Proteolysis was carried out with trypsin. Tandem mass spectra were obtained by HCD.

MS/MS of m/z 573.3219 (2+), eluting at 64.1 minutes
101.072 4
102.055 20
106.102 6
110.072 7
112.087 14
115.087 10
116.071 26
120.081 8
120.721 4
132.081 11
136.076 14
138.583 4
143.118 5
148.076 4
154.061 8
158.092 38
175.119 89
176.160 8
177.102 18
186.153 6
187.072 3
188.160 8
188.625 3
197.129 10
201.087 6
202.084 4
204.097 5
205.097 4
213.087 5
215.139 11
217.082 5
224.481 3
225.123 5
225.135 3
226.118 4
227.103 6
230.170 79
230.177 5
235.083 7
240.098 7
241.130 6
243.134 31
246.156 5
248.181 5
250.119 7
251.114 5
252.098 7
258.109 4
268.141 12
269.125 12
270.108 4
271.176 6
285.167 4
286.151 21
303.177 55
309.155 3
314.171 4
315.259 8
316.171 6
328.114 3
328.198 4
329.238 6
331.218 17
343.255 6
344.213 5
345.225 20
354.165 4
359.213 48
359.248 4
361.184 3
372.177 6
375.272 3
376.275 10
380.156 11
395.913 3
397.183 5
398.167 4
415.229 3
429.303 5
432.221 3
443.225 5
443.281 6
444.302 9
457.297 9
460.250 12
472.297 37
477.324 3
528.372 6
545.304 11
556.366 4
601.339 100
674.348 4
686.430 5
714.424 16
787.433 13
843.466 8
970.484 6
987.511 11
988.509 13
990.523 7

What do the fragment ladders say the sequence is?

The precursor appears at m/z 573.3219 with charge 2+; its neutral mass is 1144.629 Da.

Start at 19.018 (water plus a proton) and follow the y series from the C-terminus:
y1 175.119: +156.101 = R
y2 303.177: +128.058 = Q
y3 432.221: +129.044 = E
y4 545.304: +113.083 = L/I
y5 674.348: +129.044 = E
y6 787.433: +113.085 = L/I
What remains between the final y ion and the whole peptide (MH+)? 358.20 = E with the terminal +229.16

In the b series, reading runs from the N-terminus and begins at a proton (1.007):
b1 359.213: +358.206 = E with the terminal +229.16
b2 472.297: +113.084 = L/I
b3 601.339: +129.042 = E
b4 714.424: +113.085 = L/I
b5 843.466: +129.042 = E
The whole peptide (MH+ - H2O) lies 284.16 above the last b ion, matching a gap that fits Q + R (order open)

Peptide matched to the spectrum: (tmt)-ELEIEQR, computed mass 1144.629 Da. The steps do not tell L from I, so the letters chosen there are not shown by the ladders.

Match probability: 99%
Assignments: imm. Q 101.072, imm. E 102.055, imm. R-NH3 112.087, y1-NH3 158.092, y1 175.119, int(LE-CO) 215.139, int(LE-H2O) 225.123, tag ion 230.170, int(EQ-H2O) 240.098, int(LE) 243.134, int(EQ) 258.109, y2-H2O 285.167, y2-NH3 286.151, y2 303.177, a1 331.218, int(EIE-H2O) 354.165, b1 359.213, int(EIE) 372.177, y3 432.221, a2 444.302, b2 472.297, y4 545.304, b3 601.339, y5 674.348, a4 686.430, b4 714.424, y6 787.433, b5 843.466